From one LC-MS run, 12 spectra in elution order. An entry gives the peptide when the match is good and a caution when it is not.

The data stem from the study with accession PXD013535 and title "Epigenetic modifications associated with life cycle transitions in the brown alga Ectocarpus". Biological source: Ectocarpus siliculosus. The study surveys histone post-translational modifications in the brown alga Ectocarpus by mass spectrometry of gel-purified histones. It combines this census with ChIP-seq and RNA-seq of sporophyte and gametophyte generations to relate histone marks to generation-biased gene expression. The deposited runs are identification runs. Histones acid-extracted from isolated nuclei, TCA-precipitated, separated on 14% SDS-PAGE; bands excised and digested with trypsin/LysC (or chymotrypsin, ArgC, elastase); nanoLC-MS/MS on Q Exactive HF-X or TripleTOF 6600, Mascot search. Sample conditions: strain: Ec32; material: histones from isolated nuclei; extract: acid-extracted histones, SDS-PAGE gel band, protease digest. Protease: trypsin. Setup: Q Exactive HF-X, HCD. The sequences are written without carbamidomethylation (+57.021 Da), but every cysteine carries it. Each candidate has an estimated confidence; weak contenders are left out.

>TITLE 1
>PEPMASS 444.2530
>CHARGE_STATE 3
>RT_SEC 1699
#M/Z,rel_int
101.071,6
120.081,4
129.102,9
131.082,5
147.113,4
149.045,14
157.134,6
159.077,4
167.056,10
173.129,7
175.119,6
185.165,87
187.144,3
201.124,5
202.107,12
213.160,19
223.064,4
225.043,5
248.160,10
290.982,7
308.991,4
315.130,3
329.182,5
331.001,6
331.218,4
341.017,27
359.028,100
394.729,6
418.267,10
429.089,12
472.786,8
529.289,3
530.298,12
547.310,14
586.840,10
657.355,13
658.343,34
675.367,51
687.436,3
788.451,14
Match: GTLDTIGVKDRR [highly likely, 90%]
Organism: Ectocarpus siliculosus; Order not fixed by the main ion series: G1-T2, T5-G7, V8-D10
Fragment assignments: 658.343 is b7, 530.298 is y9^2, 586.840 is y10^2, 472.786 is y8^2, 175.119 is y1, 131.082 is a2, 159.077 is b2, 331.218 is y2
Another precursor seems to contribute: VIQEGLTK (2+, m/z 444.26): 147.113 is y1, 213.160 is b2, 248.160 is y2, 418.267 is y4, 547.310 is y5, 675.367 is y6, 788.451 is y7

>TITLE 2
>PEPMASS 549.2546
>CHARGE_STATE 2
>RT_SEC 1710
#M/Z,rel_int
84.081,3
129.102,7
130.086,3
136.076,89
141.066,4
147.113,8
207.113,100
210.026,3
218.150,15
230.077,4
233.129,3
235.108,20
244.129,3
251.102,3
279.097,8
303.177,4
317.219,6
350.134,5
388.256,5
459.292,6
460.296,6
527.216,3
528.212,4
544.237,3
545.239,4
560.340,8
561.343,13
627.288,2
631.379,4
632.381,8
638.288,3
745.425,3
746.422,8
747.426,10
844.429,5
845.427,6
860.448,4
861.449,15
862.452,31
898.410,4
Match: QAPYGYDQR [less likely, 25%]; else none of these [more likely than not, 75%]
Fragment assignments: 136.076 is imm Y, 303.177 is y2, 898.410 is y7, 638.288 is y5
Another precursor seems to contribute: AYDNATAAVAK (2+, m/z 547.78): 147.113 is y1, 218.150 is y2, 235.108 is b2, 317.219 is y3, 350.134 is b3, 388.256 is y4, 459.292 is y5, 560.340 is y6, 631.379 is y7, 745.425 is y8, 860.448 is y9

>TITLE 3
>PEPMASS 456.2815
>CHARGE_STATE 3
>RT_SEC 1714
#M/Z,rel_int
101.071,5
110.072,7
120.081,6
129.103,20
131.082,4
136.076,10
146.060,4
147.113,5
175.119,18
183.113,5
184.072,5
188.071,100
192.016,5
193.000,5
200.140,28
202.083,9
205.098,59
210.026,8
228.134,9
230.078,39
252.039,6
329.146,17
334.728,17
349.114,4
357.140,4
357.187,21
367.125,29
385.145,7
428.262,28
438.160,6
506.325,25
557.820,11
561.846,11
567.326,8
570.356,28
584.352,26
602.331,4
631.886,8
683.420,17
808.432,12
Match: VAAGGGTKIGPR[+14.0157]LR [less likely, 20%]; else VAAGGGTK[+14.0157]IGPRLR [less likely, 15%]; else none of these [more likely than not, 65%]
The fragments leave the site open.
Fragment assignments (top candidate): 506.325 is y9^2, 175.119 is y1

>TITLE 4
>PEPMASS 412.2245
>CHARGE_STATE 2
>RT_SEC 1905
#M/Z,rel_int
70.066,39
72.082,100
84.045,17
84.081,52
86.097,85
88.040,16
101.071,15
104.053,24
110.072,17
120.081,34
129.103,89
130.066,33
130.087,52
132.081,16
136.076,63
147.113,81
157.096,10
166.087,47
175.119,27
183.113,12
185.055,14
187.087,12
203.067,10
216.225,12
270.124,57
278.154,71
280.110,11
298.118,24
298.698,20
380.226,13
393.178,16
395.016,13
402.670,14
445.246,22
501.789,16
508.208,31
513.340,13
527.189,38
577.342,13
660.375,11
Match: VM[+15.9949]GLLM[+15.9949]K [less likely, 25%]; else none of these [more likely than not, 75%]
Fragment assignments: 72.082 is imm V, 129.103 is y1-H2O, 86.097 is imm L/I, 147.113 is y1, 84.081 is imm K-NH3, 130.087 is y1-NH3, 104.053 is imm M, 513.340 is y5-CH4SO, 577.342 is y5, 380.226 is prec-CH4SO^2, 183.113 is b2-CH4SO, 660.375 is y6-CH4SO

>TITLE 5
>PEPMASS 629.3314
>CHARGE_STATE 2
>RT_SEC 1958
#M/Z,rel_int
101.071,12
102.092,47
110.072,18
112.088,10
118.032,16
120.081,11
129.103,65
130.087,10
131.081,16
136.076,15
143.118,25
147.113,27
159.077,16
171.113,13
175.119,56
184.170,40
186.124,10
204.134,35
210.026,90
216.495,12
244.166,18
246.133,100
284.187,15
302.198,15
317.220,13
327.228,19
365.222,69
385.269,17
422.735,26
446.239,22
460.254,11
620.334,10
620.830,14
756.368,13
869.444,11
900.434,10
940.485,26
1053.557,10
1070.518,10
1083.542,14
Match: unknown

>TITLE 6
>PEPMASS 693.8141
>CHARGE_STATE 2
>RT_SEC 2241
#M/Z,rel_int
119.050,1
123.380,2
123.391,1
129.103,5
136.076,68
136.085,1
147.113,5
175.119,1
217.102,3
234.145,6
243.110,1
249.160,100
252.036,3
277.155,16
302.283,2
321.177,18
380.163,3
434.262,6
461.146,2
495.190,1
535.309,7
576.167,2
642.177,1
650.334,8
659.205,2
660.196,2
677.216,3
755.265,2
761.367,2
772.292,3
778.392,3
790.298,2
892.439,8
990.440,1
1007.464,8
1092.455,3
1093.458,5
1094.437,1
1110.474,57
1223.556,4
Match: no confident match

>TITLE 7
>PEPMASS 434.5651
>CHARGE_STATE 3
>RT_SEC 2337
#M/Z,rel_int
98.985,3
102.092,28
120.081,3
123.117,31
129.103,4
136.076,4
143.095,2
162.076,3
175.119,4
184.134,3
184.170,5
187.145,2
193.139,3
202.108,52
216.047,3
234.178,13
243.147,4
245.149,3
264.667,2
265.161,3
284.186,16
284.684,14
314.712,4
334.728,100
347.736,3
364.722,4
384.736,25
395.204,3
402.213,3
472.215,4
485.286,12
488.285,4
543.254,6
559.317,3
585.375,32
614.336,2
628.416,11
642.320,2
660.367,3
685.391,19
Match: READAVTAALER [highly likely, 90%]
Organism: Ectocarpus siliculosus; Order not fixed by the main ion series: R1-D4, A9-E11
Fragment assignments: 543.254 is b5, 175.119 is y1, 488.285 is y4, 472.215 is b4, 660.367 is y6, 559.317 is y5, 642.320 is b6

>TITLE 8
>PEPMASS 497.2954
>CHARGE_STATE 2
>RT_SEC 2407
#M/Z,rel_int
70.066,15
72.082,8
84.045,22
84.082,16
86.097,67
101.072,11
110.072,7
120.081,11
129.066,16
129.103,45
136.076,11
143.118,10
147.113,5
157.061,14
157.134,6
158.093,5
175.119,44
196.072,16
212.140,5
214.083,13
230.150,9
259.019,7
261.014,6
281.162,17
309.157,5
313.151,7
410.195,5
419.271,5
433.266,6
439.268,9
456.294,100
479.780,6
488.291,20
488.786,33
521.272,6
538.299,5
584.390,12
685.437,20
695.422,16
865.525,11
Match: unidentified

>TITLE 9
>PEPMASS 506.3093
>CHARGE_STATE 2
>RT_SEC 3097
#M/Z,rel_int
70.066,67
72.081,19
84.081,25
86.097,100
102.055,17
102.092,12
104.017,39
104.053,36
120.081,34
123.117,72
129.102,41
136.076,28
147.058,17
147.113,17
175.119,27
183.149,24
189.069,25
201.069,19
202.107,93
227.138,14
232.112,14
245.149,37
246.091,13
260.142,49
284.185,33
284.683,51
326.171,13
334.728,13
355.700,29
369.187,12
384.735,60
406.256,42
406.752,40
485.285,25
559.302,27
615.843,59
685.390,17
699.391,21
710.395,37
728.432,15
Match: no peptide assigned

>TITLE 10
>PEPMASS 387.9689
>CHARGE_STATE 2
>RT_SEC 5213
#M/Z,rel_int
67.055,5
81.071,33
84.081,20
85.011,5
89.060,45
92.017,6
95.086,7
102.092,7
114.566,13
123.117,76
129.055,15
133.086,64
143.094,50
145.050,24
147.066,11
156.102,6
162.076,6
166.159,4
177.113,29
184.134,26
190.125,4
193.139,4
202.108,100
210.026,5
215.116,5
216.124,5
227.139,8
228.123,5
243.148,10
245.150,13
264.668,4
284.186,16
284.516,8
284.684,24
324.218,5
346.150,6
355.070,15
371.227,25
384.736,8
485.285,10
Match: not identified

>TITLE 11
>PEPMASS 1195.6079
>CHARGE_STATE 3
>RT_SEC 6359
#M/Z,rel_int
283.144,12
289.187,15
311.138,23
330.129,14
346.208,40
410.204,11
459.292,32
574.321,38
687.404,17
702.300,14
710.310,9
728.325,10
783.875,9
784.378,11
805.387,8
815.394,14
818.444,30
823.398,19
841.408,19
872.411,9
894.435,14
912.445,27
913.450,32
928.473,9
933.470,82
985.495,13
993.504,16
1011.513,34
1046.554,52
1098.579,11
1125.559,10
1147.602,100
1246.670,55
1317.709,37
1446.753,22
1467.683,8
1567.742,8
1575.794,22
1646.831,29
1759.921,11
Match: no confident match

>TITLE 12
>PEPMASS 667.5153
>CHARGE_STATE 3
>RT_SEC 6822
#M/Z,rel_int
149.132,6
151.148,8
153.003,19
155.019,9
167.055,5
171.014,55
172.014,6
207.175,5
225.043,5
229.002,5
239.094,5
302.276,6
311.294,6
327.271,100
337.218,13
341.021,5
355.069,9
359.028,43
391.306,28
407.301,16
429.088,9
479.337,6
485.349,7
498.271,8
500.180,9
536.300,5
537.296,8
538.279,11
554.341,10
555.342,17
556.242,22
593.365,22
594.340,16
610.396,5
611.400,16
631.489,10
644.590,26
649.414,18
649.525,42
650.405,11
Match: no reliable match